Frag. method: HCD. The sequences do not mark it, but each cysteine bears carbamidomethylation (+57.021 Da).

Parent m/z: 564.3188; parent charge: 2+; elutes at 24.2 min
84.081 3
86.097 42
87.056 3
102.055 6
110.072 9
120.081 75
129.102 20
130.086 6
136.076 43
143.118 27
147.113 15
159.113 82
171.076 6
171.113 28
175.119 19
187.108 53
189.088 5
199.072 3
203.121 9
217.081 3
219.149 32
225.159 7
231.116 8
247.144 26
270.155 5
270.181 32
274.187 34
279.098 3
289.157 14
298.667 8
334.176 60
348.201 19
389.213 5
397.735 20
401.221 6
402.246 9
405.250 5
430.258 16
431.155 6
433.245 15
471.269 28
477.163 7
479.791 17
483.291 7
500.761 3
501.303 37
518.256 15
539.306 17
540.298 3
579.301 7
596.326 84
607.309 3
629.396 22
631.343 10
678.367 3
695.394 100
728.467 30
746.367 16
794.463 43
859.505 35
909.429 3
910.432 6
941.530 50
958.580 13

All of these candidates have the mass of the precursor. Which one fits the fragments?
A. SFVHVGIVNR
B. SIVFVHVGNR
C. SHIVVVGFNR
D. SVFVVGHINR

The answer is D.

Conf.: 0.99
Peak assignments: 86.097 -> immonium L/I | 87.056 -> immonium N | 110.072 -> immonium H | 120.081 -> immonium F | 159.113 -> a2 | 175.119 -> y1 | 187.108 -> b2 | 219.149 -> VF-CO internal | 247.144 -> VF internal | 298.667 -> y5++ | 334.176 -> b3 | 348.201 -> y6++ | 397.735 -> y7++ | 402.246 -> y3 | 405.250 -> a4 | 433.245 -> b4 | 471.269 -> y8++ | 539.306 -> y4 | 579.301 -> y5-NH3 | 596.326 -> y5 | 678.367 -> y6-NH3 | 695.394 -> y6 | 794.463 -> y7 | 941.530 -> y8